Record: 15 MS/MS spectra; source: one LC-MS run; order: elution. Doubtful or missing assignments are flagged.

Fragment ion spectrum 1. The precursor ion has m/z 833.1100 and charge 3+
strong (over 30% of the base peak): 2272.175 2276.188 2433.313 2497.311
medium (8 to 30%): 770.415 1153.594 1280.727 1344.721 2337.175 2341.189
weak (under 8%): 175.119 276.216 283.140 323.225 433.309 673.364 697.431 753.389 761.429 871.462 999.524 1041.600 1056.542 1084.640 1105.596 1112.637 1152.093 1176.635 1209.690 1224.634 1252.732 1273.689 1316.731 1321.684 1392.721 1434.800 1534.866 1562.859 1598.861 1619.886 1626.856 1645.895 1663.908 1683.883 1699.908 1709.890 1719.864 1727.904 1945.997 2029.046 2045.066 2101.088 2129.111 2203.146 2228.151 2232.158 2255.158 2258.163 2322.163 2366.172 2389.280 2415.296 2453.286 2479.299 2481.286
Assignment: [TMTpro]-M[Oxidation]VARPTEAPAPGQTPPAATASR
Match confidence: 99%
Annotation: y1 175.119 | PGQ internal 283.140 | y7 673.364 | y8-NH3 753.389 | b4-NH3 761.429 | y8 770.415 | y9 871.462 | y10 999.524 | b7-CH4SO 1041.600 | y11 1056.542 | b7 1105.596 | b8-CH4SO 1112.637 | y12 1153.594 | b8 1176.635 | b9-CH4SO 1209.690 | y13 1224.634 | b9 1273.689 | b10-CH4SO 1280.727 | a10 1316.731 | y14 1321.684 | b10 1344.721 | y15 1392.721 | b12-CH4SO 1434.800 | b13-CH4SO 1562.859 | a13 1598.861 | b13 1626.856 | b14-CH4SO 1663.908 | a14 1699.908 | b14-H2O 1709.890 | y18 1719.864 | b14 1727.904 | y21-NH3 2029.046 | parent 2497.311

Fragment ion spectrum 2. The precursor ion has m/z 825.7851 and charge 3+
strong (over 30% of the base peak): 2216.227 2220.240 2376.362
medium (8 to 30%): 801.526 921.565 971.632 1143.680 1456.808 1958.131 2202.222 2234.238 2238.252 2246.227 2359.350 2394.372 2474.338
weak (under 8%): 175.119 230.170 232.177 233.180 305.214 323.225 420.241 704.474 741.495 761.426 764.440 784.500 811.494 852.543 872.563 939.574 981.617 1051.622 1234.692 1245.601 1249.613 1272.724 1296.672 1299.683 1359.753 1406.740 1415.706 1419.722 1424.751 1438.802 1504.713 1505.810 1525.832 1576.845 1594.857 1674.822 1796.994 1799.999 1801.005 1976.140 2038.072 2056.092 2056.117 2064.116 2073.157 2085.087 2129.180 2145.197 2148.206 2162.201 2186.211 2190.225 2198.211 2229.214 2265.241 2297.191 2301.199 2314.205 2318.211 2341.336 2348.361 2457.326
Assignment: [TMTpro]-DK[TMTpro]S[Phospho]PSEGDVAPPK[TMTpro]R
Match confidence: 98%
Annotation: y1 175.119 | cleaved tag 305.214 | b1 420.241 | y3 704.474 | y4-NH3 784.500 | y4 801.526 | b2 852.543 | y5 872.563 | b3-H3PO4 921.565 | y6 971.632 | y8 1143.680 | b6-H3PO4 1234.692 | y9 1272.724 | y10 1359.753 | b8-H3PO4 1406.740 | y11-H2O 1438.802 | y11 1456.808 | b8 1504.713 | b9-H3PO4 1505.810 | y12-H3PO4 1525.832 | b10-H3PO4 1576.845 | b10 1674.822 | y13-H3PO4 1958.131 | y13 2056.117

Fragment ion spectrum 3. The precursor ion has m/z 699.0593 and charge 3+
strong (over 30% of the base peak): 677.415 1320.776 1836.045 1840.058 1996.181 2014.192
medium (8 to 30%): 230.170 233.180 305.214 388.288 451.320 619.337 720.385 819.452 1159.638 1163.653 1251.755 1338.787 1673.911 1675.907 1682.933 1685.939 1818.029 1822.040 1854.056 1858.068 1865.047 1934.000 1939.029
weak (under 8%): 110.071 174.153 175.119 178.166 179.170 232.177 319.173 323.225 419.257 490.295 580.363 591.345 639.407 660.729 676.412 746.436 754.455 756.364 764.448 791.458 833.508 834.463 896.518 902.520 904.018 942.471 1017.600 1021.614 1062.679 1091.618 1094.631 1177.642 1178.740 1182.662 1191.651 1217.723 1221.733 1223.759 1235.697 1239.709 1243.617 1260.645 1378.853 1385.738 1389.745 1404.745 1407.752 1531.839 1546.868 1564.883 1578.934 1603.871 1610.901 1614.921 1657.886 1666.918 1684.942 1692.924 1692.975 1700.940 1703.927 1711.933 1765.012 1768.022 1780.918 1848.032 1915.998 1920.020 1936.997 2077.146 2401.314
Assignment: [TMTpro]-NAETVK[TMTpro]S[Phospho]PEK[TMTpro]
Match confidence: 99%
Annotation: cleaved tag 305.214 | b1 419.257 | y1 451.320 | b2 490.295 | y2 580.363 | a3 591.345 | b3 619.337 | y6-H3PO4 2+ 639.407 | y3 677.415 | b4 720.385 | y4-H3PO4 746.436 | y8-H3PO4 2+ 754.455 | a5 791.458 | b5 819.452 | y5-H3PO4 1178.740 | a6 1223.759 | b6 1251.755 | b7-H3PO4 1320.776 | y7-H3PO4 1378.853 | b9-H3PO4 1546.868 | y9-H3PO4 1578.934

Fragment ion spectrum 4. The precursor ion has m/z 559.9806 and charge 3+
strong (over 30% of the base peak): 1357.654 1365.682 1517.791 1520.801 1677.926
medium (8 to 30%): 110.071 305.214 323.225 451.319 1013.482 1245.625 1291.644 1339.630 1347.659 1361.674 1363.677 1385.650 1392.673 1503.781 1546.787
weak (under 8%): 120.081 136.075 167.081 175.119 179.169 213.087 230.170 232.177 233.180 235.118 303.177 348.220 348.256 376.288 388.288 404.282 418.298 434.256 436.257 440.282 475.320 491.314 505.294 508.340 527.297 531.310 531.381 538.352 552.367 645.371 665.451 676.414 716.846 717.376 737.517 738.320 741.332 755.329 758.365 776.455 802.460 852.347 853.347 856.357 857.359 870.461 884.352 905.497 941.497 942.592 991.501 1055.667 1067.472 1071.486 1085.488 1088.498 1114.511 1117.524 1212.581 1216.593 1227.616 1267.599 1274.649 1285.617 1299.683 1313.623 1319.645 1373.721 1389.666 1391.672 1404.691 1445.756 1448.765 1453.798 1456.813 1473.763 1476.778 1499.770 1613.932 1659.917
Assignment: [TMTpro]-VSQQEDITK[TMTpro] + a sodium ion in place of a proton (+21.982 Da) (site open)
Match confidence: 40%
Runners-up: none of these (60%)
Annotation: cleaved tag 305.214 | a1 376.288 | b1 404.282 | y1 451.319 | b2 491.314 | y2 552.367 | y3 665.451 | y4 802.460 | b6 1013.482 | b8 1227.616 | y8 1274.649 | parent 1677.926

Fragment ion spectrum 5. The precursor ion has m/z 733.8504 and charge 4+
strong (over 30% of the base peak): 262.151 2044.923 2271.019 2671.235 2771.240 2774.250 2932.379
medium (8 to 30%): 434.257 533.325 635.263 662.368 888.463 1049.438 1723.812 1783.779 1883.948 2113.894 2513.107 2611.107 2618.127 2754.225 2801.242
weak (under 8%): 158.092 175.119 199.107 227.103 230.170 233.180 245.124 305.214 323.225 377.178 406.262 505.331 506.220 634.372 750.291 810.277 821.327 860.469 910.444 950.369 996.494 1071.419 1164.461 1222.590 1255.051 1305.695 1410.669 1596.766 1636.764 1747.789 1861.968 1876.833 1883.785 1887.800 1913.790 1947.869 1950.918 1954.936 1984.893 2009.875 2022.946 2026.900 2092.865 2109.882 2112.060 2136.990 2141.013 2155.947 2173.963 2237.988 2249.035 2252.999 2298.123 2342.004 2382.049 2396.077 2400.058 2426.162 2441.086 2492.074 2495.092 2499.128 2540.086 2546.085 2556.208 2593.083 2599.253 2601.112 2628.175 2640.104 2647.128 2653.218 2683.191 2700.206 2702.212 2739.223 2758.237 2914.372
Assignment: [TMTpro]-EVEPEPAEEK[TMTpro]DVEADEEDSR + a sodium ion in place of a proton (+21.982 Da) (site open)
Match confidence: 90%
Annotation: y1-NH3 158.092 | y1 175.119 | EP-CO internal 199.107 | EP internal 227.103 | y2-NH3 245.124 | y2 262.151 | cleaved tag 305.214 | y3 377.178 | a1 406.262 | b1 434.257 | a2 505.331 | y4 506.220 | b2 533.325 | a3 634.372 | y5 635.263 | b3 662.368 | y6 750.291 | y7 821.327 | a5 860.469 | b5 888.463 | y8 950.369 | PAEE[Cation:Na]K[TMTpro]D internal 996.494 | y9 1049.438 | y10 1164.461 | y11 1596.766 | y12 1747.789 | y13 1876.833 | b11 1883.948 | y14 1947.869 | y15-H2O 2026.900 | y15 2044.923 | b13 2112.060 | y16-H2O 2155.947 | y16 2173.963 | y17-H2O 2252.999 | y17 2271.019 | b15 2298.123 | y18-H2O 2382.049 | y18 2400.058 | y19 2499.128 | b17 2556.208 | b18-H2O 2653.218 | b18 2671.235 | parent 2932.379

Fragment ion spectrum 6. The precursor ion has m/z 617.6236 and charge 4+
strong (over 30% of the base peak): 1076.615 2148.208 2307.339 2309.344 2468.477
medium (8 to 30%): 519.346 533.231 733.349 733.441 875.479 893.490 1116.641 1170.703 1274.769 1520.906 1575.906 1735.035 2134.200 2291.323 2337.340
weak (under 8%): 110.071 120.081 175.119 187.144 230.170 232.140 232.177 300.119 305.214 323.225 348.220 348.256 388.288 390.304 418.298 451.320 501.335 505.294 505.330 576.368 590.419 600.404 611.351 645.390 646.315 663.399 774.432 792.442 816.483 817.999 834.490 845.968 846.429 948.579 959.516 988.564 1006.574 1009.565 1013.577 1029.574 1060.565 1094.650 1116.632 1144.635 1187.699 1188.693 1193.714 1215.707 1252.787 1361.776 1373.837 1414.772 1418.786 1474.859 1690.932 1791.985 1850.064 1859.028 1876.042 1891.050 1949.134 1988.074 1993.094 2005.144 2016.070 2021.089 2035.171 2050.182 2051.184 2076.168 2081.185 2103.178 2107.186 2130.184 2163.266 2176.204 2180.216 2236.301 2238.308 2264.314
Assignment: no confident match

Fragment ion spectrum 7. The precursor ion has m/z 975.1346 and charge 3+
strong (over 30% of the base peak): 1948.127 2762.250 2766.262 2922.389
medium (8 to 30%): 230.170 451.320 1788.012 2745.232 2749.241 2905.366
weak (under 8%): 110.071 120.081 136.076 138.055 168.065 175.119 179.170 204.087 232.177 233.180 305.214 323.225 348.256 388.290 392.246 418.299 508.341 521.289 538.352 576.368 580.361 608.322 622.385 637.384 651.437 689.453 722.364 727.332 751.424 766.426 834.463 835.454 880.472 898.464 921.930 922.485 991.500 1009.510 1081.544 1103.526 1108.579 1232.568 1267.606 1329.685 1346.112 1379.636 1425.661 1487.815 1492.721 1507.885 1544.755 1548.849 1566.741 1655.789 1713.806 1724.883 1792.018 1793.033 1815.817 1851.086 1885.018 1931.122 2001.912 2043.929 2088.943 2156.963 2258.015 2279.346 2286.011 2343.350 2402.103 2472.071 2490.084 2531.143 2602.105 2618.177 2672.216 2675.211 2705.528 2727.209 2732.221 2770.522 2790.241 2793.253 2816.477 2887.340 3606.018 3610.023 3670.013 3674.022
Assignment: [TMTpro]-SESNLSSVC[Carbamidomethyl]YIFESNNEGEK[TMTpro], carrying a sodium ion in place of a proton (+21.982 Da) at an undetermined site
Match confidence: 40%
Runners-up: none of these (60%)
Annotation: immonium F 120.081 | immonium Y 136.076 | cleaved tag 305.214 | b1 392.246 | y1 451.320 | b2 521.289 | y2 580.361 | b3 608.322 | y3 637.384 | b4 722.364 | y4 766.426 | b5 835.454 | y5 880.472 | b6 922.485 | b7-H2O 991.500 | b7 1009.510 | y7 1081.544 | b8 1108.579 | y8 1232.568 | y9 1379.636 | y10 1492.721 | b11 1544.755 | y11 1655.789 | y12 1815.817 | y14 2001.912 | b15 2043.929 | y15 2088.943

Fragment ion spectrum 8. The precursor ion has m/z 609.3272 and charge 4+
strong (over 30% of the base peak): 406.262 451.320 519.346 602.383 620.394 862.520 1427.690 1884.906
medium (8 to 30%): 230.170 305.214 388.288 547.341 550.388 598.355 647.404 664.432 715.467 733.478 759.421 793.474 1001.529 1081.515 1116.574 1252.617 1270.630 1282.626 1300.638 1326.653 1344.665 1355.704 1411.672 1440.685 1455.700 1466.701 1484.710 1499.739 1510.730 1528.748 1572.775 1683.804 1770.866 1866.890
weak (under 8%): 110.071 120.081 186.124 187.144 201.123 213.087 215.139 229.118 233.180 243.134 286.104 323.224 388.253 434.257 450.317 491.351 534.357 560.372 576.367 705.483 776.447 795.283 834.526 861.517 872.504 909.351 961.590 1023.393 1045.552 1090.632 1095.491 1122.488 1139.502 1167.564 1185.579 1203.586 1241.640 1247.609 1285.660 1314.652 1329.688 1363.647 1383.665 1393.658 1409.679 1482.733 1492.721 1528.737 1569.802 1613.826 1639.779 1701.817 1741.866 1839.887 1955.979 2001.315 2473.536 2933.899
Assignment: [TMTpro]-TITLEVEPSDTIENVK[TMTpro] plus a calcium ion in place of two protons (+37.947 Da), site not determined
Match confidence: 90%
Annotation: IT-CO internal 187.144 | EV-CO internal 201.123 | IT internal 215.139 | EV internal 229.118 | LE internal 243.134 | cleaved tag 305.214 | b1 406.262 | y1 451.320 | a2 491.351 | b2 519.346 | y2 550.388 | b3-H2O 602.383 | b3 620.394 | y3-NH3 647.404 | y3 664.432 | a4 705.483 | b4-H2O 715.467 | b4 733.478 | y4-NH3 776.447 | y4 793.474 | a5 834.526 | b5 862.520 | b6 961.590 | b7 1090.632 | y8 1247.609 | y9-H2O 1326.653 | y9 1344.665 | b10-H2O 1409.679 | b10 1427.690 | y10-H2O 1455.700 | b11-H2O 1510.730 | b11 1528.737 | y11 1572.775 | y12-H2O 1683.804 | y12 1701.817 | b13 1770.866 | b14-H2O 1866.890 | b14 1884.906

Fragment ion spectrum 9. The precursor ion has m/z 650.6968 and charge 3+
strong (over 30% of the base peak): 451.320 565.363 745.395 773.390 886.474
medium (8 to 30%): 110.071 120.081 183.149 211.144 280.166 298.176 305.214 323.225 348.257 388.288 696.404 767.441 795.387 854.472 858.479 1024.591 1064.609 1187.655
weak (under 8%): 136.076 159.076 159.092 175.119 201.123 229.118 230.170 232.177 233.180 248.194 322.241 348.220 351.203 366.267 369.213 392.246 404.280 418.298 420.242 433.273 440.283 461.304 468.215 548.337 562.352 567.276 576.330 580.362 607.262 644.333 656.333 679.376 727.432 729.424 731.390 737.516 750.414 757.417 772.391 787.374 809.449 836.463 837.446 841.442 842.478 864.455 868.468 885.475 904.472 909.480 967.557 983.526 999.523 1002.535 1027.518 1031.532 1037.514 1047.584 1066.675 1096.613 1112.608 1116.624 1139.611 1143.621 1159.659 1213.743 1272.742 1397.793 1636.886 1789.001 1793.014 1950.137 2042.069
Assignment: [TMTpro]-QN[Ammonia-loss]GWLPISAMNK[TMTpro]
Match confidence: 70%
Runners-up: none of these (30%)
Annotation: SA internal 159.076 | immonium W 159.092 | LP-CO internal 183.149 | IS internal 201.123 | LP internal 211.144 | PIS-H2O internal 280.166 | PIS internal 298.176 | cleaved tag 305.214 | PISA internal 369.213 | b1 433.273 | y1 451.320 | y2-NH3 548.337 | y2 565.363 | y3-NH3 679.376 | y3 696.404 | a4 745.395 | y4-NH3 750.414 | y4 767.441 | b4 773.390 | y5-H2O 836.463 | y5-NH3 837.446 | y5 854.472 | a5 858.479 | b5-H2O 868.468 | b5 886.474 | y6 967.557 | b6 983.526 | y7-NH3 1047.584 | y7 1064.609 | b7 1096.613

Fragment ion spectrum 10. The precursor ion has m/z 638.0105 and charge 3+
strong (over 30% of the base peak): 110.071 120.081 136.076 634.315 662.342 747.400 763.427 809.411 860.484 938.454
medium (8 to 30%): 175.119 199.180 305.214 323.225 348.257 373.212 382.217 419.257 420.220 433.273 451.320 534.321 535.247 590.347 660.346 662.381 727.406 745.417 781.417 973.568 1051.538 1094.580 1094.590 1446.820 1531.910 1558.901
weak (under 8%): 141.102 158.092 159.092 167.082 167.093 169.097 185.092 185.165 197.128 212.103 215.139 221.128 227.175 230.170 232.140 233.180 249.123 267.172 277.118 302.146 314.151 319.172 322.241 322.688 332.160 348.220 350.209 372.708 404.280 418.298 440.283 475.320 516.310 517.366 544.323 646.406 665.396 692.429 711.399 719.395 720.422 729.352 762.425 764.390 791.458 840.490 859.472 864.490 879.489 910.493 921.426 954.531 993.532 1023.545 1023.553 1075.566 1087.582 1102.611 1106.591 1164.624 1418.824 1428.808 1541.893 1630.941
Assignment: [TMTpro]-NENFEIIIVDTSGR isolated at M+1
Match confidence: 99%
Annotation: immonium F 120.081 | y1-NH3 158.092 | y1 175.119 | II-CO internal 199.180 | II internal 227.175 | y2 232.140 | FE-CO internal 249.123 | FE internal 277.118 | y3-NH3 302.146 | cleaved tag 305.214 | y3 319.172 | b1 419.257 | y4 420.220 | y5 535.247 | y6 634.315 | b3 662.342 | y7 747.400 | a4 781.417 | b4 809.411 | y8 860.484 | b5-NH3 921.426 | b5 938.454 | y9 973.568 | a6 1023.545 | b6 1051.538 | y10 1102.611 | b7 1164.624

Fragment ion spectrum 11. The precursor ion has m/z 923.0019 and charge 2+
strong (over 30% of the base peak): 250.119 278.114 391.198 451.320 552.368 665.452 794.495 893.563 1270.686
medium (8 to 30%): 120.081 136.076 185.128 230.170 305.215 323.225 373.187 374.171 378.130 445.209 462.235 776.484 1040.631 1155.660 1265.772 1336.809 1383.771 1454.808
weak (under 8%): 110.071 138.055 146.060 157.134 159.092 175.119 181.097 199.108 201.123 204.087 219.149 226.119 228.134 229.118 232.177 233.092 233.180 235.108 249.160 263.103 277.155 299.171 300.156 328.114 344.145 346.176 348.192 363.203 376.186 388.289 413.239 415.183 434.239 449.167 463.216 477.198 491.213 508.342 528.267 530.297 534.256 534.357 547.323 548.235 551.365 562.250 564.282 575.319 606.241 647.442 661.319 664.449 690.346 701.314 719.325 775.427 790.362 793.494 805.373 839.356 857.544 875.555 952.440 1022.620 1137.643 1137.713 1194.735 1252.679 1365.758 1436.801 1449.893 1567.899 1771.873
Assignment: NYIALDDFVELTK[TMTpro]
Match confidence: 99%
Annotation: immonium F 120.081 | immonium Y 136.076 | IA-CO internal 157.134 | IA internal 185.128 | LD-CO internal 201.123 | LD internal 229.118 | DF-CO internal 235.108 | YI-CO internal 249.160 | a2 250.119 | DF internal 263.103 | YI internal 277.155 | b2 278.114 | ALD internal 300.156 | cleaved tag 305.215 | LDD internal 344.145 | YIA internal 348.192 | a3 363.203 | b3-H2O 373.187 | b3-NH3 374.171 | FVE internal 376.186 | DDF internal 378.130 | b3 391.198 | IALD internal 413.239 | ALDD internal 415.183 | a4 434.239 | b4-NH3 445.209 | y1 451.320 | b4 462.235 | DDFV internal 477.198 | LDDF internal 491.213 | y2-H2O 534.357 | a5 547.323 | y2 552.368 | b5 575.319 | y3-H2O 647.442 | y3 665.452 | b6 690.346 | y4-H2O 776.484 | y4 794.495 | b7 805.373 | y5-H2O 875.555 | y5 893.563 | b8 952.440 | y6-H2O 1022.620 | y6 1040.631 | y7-H2O 1137.643 | y7 1155.660 | y8-H2O 1252.679 | y8 1270.686 | y9-H2O 1365.758 | y9 1383.771 | y10-H2O 1436.801 | y10 1454.808 | y11 1567.899

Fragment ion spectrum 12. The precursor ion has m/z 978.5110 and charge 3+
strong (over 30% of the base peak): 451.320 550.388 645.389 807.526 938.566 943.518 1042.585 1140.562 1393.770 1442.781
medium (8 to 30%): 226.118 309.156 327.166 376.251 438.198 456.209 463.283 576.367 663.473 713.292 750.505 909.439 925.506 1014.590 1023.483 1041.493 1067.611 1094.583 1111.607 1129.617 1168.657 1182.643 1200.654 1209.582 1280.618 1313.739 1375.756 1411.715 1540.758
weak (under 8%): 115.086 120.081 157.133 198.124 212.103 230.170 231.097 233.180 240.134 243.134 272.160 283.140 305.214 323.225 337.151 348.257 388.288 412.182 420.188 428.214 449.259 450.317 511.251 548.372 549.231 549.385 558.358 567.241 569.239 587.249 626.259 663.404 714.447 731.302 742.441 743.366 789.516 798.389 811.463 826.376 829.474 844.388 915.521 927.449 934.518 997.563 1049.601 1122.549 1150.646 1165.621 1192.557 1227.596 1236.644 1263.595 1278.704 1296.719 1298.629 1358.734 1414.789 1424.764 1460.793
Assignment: [TMTpro]-ASIS[Phospho]PSNVSALEPQTEMGSIVK[TMTpro]
Match confidence: 99%
Annotation: PQ-CO internal 198.124 | PQ internal 226.118 | TE internal 231.097 | LE internal 243.134 | SAL internal 272.160 | cleaved tag 305.214 | PQT-H2O internal 309.156 | PQT internal 327.166 | a1 348.257 | b1 376.251 | y1 451.320 | EPQT internal 456.209 | b2 463.283 | a3 548.372 | y2 550.388 | b3-H2O 558.358 | b3 576.367 | PQTEM internal 587.249 | b4-H3PO4 645.389 | y3 663.473 | b5-H3PO4 742.441 | b4 743.366 | y4 750.505 | y5-H2O 789.516 | y5 807.526 | b6-H3PO4 829.474 | b6-H2O 909.439 | b6 927.449 | y6 938.566 | b7-H3PO4 943.518 | b7-H2O 1023.483 | b7 1041.493 | b8-H3PO4 1042.585 | y7-H2O 1049.601 | y7 1067.611 | b8-H2O 1122.549 | b9-H3PO4 1129.617 | b8 1140.562 | y8-H2O 1150.646 | y8 1168.657 | b10-H3PO4 1200.654 | b9-H2O 1209.582 | b9 1227.596 | y9-H2O 1278.704 | b10-H2O 1280.618 | y9 1296.719 | b10 1298.629 | b11-H3PO4 1313.739 | y10-H2O 1375.756 | y10 1393.770 | b11 1411.715 | b12-H3PO4 1442.781 | b12 1540.758

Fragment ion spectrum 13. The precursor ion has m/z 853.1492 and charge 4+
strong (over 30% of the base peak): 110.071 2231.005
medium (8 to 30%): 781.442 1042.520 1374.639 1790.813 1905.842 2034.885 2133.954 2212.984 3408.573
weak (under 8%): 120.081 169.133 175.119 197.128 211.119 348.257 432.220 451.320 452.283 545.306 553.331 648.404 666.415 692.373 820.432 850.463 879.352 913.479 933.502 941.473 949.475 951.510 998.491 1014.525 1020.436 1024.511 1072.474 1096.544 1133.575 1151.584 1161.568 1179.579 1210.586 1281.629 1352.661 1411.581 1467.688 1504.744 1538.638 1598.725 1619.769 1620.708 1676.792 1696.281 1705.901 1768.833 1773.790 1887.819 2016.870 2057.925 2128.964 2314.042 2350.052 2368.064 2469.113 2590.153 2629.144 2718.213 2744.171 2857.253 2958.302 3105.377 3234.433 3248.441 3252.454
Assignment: [TMTpro]-FTLDC[Carbamidomethyl]THPVEDGIMDAANFEQFLQER with a sodium ion in place of a proton (+21.982 Da) (unlocalised)
Match confidence: 90%
Annotation: immonium H 110.071 | immonium F 120.081 | PV-CO internal 169.133 | y1 175.119 | PV internal 197.128 | y3 432.220 | b1 452.283 | y4 545.306 | b2 553.331 | b3-H2O 648.404 | b3 666.415 | y5 692.373 | b4 781.442 | y6 820.432 | a5 913.479 | b5 941.473 | y7 949.475 | a6 1014.525 | b6-H2O 1024.511 | b6 1042.520 | y8 1096.544 | a7 1151.584 | b7-H2O 1161.568 | b7 1179.579 | y9 1210.586 | y10 1281.629 | y11 1352.661 | b10 1504.744 | b11 1619.769 | y13 1620.708 | b12 1676.792 | y15-NH3 1773.790 | y15 1790.813 | y16-H2O 1887.819 | y16 1905.842 | y17-H2O 2016.870 | y17 2034.885 | b15 2057.925 | b16 2128.964 | y18 2133.954 | y19-H2O 2212.984 | y19 2231.005 | b18 2314.042 | y20-H2O 2350.052 | y20 2368.064 | y21 2469.113 | b20 2590.153 | y22 2629.144 | b21 2718.213 | y23 2744.171 | y24 2857.253 | y25 2958.302

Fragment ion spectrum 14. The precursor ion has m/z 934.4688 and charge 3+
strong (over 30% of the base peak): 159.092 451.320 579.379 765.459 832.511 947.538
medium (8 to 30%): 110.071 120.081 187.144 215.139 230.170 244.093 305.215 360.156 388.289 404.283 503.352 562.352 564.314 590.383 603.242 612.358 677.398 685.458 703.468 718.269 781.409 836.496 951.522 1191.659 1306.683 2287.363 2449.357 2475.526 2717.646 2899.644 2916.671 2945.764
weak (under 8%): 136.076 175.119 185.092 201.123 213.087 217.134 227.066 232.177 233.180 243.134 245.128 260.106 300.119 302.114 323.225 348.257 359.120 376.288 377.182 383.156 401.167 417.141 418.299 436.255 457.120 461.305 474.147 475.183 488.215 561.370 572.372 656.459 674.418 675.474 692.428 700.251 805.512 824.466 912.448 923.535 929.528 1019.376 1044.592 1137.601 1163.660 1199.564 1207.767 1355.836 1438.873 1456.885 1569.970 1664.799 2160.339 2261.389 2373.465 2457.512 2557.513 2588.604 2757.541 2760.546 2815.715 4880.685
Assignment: [TMTpro]-VVSIEDPFDQDDWDAWQK[TMTpro]
Match confidence: 99%
Annotation: immonium F 120.081 | immonium W 159.092 | DP-CO internal 185.092 | SI internal 201.123 | DP internal 213.087 | IE-CO internal 215.139 | PF-CO internal 217.134 | IE internal 243.134 | DQ internal 244.093 | PF internal 245.128 | DW internal 302.114 | cleaved tag 305.215 | DQD internal 359.120 | DPF internal 360.156 | a1 376.288 | b1 404.283 | DDW internal 417.141 | y1 451.320 | DQDD internal 474.147 | DPFD internal 475.183 | PFDQ internal 488.215 | b2 503.352 | y2-H2O 561.370 | y2-NH3 562.352 | b3-H2O 572.372 | y2 579.379 | b3 590.383 | PFDQD internal 603.242 | a4 675.474 | b4-H2O 685.458 | b4 703.468 | PFDQDD internal 718.269 | y3 765.459 | b5 832.511 | y4 836.496 | b6-H2O 929.528 | b6 947.538 | y5 951.522 | b7 1044.592 | y6 1137.601 | a8 1163.660 | b8 1191.659 | y17 2+ 1199.564 | b9 1306.683 | b12 1664.799

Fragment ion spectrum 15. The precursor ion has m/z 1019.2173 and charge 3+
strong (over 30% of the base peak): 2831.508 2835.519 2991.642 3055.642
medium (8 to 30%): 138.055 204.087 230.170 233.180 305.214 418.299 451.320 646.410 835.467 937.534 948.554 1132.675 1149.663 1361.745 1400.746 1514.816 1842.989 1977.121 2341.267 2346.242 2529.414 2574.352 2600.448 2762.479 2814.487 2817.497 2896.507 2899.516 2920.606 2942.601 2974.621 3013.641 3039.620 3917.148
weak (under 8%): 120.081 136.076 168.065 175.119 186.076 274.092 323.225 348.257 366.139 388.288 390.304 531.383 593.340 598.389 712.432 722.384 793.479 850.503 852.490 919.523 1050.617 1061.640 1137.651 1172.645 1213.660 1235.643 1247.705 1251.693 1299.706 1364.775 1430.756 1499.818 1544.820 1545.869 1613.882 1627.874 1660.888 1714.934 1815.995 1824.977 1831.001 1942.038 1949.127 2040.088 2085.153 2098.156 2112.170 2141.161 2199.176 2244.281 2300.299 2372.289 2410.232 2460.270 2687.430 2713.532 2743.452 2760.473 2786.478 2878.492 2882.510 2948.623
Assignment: none found

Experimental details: The sample originates from Rattus norvegicus. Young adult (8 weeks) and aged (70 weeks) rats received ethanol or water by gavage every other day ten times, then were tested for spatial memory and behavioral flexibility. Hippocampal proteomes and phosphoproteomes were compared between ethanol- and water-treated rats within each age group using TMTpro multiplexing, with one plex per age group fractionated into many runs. Conditions of this sample: material: hippocampus; time: aged (70 weeks old at start); tmt mix: ethanol gavage and water gavage rats; fraction: 20. The peptides result from digestion with trypsin. Acquired on Q Exactive HF.